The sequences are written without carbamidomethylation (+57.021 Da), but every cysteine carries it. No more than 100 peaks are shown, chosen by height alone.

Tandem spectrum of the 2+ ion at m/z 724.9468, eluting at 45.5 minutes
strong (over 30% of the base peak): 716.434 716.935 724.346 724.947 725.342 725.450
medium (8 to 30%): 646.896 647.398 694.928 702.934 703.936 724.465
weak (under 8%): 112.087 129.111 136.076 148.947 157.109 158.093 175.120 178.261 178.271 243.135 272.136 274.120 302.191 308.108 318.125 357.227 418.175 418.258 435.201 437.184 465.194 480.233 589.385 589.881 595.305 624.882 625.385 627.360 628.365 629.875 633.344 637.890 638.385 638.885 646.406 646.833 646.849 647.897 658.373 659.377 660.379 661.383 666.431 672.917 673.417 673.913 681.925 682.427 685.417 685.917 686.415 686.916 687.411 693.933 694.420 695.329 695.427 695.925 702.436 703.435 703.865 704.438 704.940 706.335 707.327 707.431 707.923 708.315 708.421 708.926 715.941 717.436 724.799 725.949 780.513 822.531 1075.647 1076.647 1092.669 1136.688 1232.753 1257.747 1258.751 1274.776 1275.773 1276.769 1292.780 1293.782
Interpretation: RVTPLVRPVAANR
Probability: 90%
Elemental formula: C63H113N23O16
Monoisotopic mass: 1447.8736 Da
Mass error: +3.8 ppm
Explained intensity: 62%
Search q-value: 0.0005
From protein: Outer membrane protein, OmpA family (RHE_CH02417, Q2K7J1)
Residues: 726-738
Precursor neutral mass: 1447.879 Da
Residues whose order the peaks leave open: V2-T3, P4-V6, P8-N12
Peaks accounted for: 175.12 y1, 627.36 y6, 1092.67 y10, 1292.78 y12, 646.90 y12++, 357.23 b3, 666.43 b6, 822.53 b7, 1274.78 b12, 637.89 b12++, 157.11 y1-H2O, 158.09 y1-NH3, 272.14 y2-NH3, 1075.65 y10-NH3, 638.39 y12-NH3++, 1257.75 b12-NH3, 715.94 parent-H2O++, 716.43 parent-NH3++, 724.95 parent++, 112.09 imm R-NH3, 628.37 y6 iso1, 638.89 y12-NH3++ iso1, 647.40 y12++ iso1, 647.90 y12++ iso2, 716.94 parent-NH3++ iso1, 717.44 parent-NH3++ iso2, 725.45 parent++ iso1, 725.95 parent++ iso2, 1076.65 y10-NH3 iso1, 1258.75 b12-NH3 iso1, 1275.77 b12 iso1, 1276.77 b12 iso2, 1293.78 y12 iso1

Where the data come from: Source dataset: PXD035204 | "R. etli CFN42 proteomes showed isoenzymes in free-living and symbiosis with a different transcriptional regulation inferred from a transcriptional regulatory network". The sample originates from Rhizobium etli CFN 42. Conditions of this sample: strain: CFN42; material: bacteroids from root nodules; setting: symbiosis with Phaseolus vulgaris; time: 18 days post-inoculation. Digestion protease: trypsin. Spectra were acquired by HCD fragmentation; the instrument was LTQ.